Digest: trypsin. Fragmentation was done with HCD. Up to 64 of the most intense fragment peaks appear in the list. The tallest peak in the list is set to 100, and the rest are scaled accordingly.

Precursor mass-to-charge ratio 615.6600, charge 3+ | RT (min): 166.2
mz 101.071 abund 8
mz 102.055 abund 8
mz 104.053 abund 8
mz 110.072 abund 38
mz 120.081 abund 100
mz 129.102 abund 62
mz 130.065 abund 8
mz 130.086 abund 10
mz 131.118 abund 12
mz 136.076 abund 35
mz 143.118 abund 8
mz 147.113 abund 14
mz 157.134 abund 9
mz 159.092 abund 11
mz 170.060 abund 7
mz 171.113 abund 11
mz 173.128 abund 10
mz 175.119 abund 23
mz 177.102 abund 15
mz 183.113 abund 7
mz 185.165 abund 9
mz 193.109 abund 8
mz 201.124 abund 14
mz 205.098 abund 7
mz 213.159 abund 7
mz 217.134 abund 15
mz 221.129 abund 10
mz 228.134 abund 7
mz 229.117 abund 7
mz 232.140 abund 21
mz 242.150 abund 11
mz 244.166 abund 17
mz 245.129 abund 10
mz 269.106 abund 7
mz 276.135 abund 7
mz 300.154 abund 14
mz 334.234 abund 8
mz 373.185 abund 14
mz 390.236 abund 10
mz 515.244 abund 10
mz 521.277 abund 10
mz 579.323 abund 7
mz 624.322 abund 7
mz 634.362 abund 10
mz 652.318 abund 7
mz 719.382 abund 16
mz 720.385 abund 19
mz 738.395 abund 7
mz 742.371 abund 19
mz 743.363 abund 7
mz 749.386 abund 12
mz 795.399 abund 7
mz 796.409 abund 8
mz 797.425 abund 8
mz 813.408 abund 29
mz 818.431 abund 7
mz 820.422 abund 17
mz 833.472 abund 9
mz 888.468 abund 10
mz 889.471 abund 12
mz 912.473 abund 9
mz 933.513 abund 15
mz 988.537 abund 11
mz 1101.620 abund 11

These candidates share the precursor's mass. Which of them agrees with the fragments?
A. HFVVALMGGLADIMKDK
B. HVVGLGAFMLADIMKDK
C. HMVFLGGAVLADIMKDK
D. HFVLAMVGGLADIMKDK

C

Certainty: probable, 90%
Fragment annotation: 104.05 -> imm M, 110.07 -> imm H, 120.08 -> imm F, 129.10 -> y(1)-H2O, 130.09 -> y(1)-NH3, 147.11 -> y(1), 228.13 -> int. LGG, 269.11 -> b(2), 300.15 -> int. LAD, 390.24 -> y(3), 515.24 -> b(4), 521.28 -> y(4), 634.36 -> y(5), 719.38 -> b(14)-H2O(2+), 742.37 -> b(7), 749.39 -> y(6), 795.40 -> b(8)-H2O, 813.41 -> b(8), 820.42 -> y(7), 912.47 -> b(9), 933.51 -> y(8)